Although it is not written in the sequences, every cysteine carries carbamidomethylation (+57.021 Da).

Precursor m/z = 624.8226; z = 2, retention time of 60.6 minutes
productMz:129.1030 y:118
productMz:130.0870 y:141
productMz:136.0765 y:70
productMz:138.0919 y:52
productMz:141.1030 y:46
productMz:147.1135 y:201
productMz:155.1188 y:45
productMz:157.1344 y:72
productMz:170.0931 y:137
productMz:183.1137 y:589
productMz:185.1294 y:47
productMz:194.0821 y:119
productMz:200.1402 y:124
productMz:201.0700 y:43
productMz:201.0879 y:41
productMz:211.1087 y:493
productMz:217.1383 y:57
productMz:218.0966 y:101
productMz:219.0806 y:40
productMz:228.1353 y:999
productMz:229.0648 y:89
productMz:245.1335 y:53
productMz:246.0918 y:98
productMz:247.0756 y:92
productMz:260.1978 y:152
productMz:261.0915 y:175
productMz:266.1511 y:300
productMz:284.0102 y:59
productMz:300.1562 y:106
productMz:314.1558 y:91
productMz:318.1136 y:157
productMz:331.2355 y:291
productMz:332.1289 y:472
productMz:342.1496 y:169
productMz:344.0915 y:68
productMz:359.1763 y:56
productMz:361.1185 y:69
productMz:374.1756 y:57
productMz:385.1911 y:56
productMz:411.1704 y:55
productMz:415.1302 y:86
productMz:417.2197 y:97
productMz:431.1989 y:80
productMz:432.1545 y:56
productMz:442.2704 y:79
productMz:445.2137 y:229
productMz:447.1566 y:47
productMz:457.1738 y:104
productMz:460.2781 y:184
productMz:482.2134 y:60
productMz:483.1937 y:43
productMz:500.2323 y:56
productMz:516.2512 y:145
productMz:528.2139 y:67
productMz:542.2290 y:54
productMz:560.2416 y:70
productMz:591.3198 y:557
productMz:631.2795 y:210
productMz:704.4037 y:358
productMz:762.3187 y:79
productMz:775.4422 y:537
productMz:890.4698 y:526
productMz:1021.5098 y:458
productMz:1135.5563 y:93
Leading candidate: LNMDAIMEAIK [99%]
Calculated mass: 1247.6254 Da
Error: +4.2 ppm
Share of listed intensity explained: 74%
Neutral mass: 1247.631 Da
Annotated peaks: y1-H2O 129.1030, y1-NH3 130.0870, y1 147.1135, int(AI-CO) 157.1344, int(AI) 185.1294, a2 200.1402, int(EA) 201.0879, b2-NH3 211.1087, int(IM-CO) 217.1383, int(NM-CO) 218.0966, int(MD-CO) 219.0806, b2 228.1353, int(IM) 245.1335, int(NM) 246.0918, int(MD) 247.0756, y2 260.1978, int(ME) 261.0915, int(DAI) 300.1562, int(MDA) 318.1136, y3 331.2355, int(MEA) 332.1289, b3-NH3 342.1496, b3 359.1763, int(NMD) 361.1185, int(IME) 374.1756, int(MDAI) 431.1989, int(NMDA) 432.1545, y4-H2O 442.2704, int(AIME) 445.2137, b4-NH3 457.1738, y4 460.2781, b5-NH3 528.2139, y5 591.3198, y6 704.4037, y7 775.4422, y8 890.4698, y9 1021.5098, y10 1135.5563

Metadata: Derived from Homo sapiens. Acquired with HCD fragmentation.